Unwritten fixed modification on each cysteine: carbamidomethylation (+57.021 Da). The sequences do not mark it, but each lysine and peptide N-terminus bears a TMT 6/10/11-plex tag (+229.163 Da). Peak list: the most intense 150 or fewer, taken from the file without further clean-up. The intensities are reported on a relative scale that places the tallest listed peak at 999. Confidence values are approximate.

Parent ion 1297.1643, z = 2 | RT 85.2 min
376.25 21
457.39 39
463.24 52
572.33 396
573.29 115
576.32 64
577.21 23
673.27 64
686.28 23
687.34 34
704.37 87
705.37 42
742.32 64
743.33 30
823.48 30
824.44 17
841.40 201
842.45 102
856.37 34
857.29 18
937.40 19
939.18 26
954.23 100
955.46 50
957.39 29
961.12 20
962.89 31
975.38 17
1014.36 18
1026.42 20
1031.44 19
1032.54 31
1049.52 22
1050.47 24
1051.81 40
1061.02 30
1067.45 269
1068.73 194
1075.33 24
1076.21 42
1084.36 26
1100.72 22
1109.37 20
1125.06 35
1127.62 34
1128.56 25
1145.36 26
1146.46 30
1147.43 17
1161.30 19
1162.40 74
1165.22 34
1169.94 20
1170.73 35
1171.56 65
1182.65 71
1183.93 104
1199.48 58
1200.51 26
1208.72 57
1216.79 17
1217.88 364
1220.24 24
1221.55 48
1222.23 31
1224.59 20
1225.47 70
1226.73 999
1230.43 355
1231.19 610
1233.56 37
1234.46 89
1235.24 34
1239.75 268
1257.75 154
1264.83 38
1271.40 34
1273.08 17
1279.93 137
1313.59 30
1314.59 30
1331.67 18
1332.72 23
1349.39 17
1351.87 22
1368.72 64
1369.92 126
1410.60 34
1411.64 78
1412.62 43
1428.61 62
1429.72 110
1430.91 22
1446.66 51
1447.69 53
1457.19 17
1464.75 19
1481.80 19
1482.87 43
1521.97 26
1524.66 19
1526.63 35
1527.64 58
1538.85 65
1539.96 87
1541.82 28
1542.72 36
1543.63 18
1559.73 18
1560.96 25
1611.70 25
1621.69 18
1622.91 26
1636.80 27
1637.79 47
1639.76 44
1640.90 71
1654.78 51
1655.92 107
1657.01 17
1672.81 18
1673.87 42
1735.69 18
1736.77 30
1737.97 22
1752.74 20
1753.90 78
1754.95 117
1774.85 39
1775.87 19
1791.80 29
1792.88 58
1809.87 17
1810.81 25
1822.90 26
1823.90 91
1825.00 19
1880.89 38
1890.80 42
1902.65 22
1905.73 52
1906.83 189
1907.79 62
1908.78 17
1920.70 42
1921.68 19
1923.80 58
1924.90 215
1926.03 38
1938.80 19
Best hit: VQDTS[+79.9663]NTGLGEDIIHQLSK
ID confidence: toss-up, 60%
Runners-up: VQDTSNT[+79.9663]GLGEDIIHQLSK - long shot, 35%
The peaks do not settle the modification site.
From protein: WD repeat-containing protein 75 (WDR75, Q8IWA0)
Protein positions: 792-810
Protein's organism: Homo sapiens
Measured neutral mass: 2592.314 Da
Interpreted peaks under the best match:
ion	m/z
y1	376.25
y2	463.24
b3	572.33
b3 isotope	573.29
y3	576.32
y3 isotope	577.21
b4	673.27
y4-H2O	686.28
y4-NH3	687.34
y4	704.37
y4 isotope	705.37
b5-H3PO4	742.32
b5-H3PO4 isotope	743.33
y5	841.40
y5 isotope	842.45
b6-H3PO4	856.37
b6-H3PO4 isotope	857.29
b6	954.23
b7-H3PO4	957.39
b8-H3PO4	1014.36
y7-H2O	1049.52
y7	1067.45
y17++	1068.73
a8	1084.36
b9-H3PO4	1127.62
b9-H3PO4 isotope	1128.56
y8	1182.65
b9	1225.47
b11-H3PO4	1313.59
b11-H3PO4 isotope	1314.59
y10	1368.72
b11	1411.64
b11 isotope	1412.62
b12-H3PO4	1428.61
b12	1526.63
y12	1538.85
b13-H3PO4	1541.82
b14-H3PO4	1654.78
y14-NH3	1736.77
b14	1752.74
y14	1753.90
b15-H3PO4	1791.80
y15-H3PO4	1822.90
y15	1920.70
y15 isotope	1921.68
y16-H3PO4	1923.80

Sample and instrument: Organism(s): Homo sapiens. Sample conditions: strain: HEK293T; material: cells; extract: phosphopeptide enrichment (Fe-NTA); fraction: 6. Proteins were cut into peptides with trypsin. The fragmentation method was CID, and the measurements were made on Orbitrap Fusion Lumos. Expect fragment mass errors of up to 0.5 m/z.